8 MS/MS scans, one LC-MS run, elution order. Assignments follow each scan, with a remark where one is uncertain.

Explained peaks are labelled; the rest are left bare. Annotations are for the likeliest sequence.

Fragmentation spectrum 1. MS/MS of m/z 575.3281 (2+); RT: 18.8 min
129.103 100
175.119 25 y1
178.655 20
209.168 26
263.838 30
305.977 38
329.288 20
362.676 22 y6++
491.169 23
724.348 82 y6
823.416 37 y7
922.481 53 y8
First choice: KVVVSHSTHR
Match confidence: strong, 90%
Protein: Eukaryotic translation initiation factor 3 subunit M (EIF3M, Q7L2H7)

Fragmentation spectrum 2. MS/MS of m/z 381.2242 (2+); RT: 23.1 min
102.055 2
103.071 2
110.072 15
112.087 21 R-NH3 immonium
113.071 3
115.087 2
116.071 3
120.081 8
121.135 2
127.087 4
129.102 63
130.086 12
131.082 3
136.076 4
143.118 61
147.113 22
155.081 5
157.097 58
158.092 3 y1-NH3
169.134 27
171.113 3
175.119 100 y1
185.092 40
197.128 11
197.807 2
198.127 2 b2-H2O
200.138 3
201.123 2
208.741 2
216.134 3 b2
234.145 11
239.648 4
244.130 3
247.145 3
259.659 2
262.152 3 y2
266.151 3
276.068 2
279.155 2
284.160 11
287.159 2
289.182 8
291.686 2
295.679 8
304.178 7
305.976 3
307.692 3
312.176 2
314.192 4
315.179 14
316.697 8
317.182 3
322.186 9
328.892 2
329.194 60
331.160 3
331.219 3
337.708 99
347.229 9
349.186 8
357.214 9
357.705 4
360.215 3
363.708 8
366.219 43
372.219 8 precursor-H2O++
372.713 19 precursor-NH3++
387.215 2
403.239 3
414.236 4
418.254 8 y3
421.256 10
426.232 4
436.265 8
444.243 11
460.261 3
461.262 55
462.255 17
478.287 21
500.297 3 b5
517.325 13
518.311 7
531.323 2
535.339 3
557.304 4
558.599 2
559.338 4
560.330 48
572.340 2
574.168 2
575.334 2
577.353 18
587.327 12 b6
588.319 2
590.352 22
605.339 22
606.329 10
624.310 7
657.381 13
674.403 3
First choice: KSAGRSR
Match confidence: strong, 85%
Runners-up: another sequence or form - very weak, 15%
Protein: Melanoma-associated antigen B3 (MAGEB3, O15480)

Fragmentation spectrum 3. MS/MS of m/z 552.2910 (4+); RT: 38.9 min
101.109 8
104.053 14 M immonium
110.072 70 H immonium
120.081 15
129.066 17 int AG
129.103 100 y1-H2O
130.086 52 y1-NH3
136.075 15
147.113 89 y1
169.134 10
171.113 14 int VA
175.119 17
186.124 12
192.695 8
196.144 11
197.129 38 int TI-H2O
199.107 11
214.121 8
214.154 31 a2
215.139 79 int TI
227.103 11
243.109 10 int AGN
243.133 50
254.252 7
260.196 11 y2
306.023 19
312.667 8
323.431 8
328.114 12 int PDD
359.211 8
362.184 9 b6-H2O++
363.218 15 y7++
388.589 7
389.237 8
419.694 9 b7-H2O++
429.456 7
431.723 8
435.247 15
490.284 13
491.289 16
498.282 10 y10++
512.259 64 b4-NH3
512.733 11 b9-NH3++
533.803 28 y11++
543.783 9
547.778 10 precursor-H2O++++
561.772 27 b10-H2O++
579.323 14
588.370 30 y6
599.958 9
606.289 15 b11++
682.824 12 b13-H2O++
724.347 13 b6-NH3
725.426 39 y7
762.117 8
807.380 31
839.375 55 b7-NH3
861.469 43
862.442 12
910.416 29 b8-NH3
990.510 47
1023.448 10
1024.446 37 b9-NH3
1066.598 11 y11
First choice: QIMRPDDANVAGNVHGGTILK
Match confidence: strong, 90%
Protein: Isoform 5 of Cytosolic acyl coenzyme A thioester hydrolase (ACOT7, O00154-5)

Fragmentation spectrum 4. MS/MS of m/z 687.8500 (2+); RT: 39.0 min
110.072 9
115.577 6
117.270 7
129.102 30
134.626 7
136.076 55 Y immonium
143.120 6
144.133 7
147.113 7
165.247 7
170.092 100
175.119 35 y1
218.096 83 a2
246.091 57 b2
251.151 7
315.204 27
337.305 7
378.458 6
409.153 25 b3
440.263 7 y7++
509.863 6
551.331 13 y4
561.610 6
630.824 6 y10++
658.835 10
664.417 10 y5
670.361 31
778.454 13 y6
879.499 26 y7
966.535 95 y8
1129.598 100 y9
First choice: NMYSTNIFTKR
Match confidence: strong, 90%
Protein: Arylsulfatase B (ARSB, P15848)

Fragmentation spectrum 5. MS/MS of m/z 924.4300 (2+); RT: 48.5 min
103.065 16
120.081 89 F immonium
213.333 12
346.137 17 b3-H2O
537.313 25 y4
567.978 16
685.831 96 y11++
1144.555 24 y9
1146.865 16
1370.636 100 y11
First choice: ESFNPESYELDKSFR
Match confidence: weak, 60%
Runners-up: another sequence or form - weak, 40%

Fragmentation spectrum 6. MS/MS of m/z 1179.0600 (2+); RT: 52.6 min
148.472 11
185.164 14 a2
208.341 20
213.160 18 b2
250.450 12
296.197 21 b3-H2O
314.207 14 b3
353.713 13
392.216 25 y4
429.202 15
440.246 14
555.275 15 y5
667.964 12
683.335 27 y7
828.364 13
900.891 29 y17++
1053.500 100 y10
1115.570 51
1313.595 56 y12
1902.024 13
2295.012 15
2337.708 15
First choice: IVTVGSPAGDM(ox)PYPC(cam)LGAYGTSK
Match confidence: strong, 90%
Protein: 11-beta-hydroxysteroid dehydrogenase type 2 (HSD11B2, P80365)

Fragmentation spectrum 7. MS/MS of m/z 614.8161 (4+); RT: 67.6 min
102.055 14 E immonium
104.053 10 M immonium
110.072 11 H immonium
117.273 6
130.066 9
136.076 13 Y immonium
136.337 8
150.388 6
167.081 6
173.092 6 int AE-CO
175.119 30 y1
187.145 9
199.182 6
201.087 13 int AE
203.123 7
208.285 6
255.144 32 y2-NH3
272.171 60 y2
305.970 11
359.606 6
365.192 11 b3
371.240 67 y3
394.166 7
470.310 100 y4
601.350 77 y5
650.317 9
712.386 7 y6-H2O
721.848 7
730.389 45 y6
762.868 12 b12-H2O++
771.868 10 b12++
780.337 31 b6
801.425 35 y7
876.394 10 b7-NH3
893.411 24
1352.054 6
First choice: LNHNDWIKQYETLAEMVVPR
Match confidence: very strong, 99%
Protein: V-type proton ATPase subunit C 1 (ATP6V1C1, P21283)

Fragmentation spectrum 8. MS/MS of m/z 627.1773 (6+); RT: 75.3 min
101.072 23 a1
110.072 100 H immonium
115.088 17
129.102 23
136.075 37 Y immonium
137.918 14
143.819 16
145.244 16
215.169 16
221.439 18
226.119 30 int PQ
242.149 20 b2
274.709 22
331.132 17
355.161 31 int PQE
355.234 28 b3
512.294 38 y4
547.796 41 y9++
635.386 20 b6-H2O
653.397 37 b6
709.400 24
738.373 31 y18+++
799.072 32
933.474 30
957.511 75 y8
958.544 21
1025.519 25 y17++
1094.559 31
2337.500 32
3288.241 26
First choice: QLLLANLPQELLQAYGKDYIEHLHGQFLHSLR
Match confidence: strong, 90%
Protein: 11-beta-hydroxysteroid dehydrogenase type 2 (HSD11B2, P80365)

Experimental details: The sample was obtained from Homo sapiens. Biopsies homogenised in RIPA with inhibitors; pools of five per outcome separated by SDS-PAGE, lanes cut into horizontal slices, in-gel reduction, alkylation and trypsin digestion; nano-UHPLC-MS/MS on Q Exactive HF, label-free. Sample details: run type: fraction series; material: kidney cortex biopsy, pooled; fraction: gel slice 15. The digesting enzyme was trypsin. The data come from Q Exactive HF.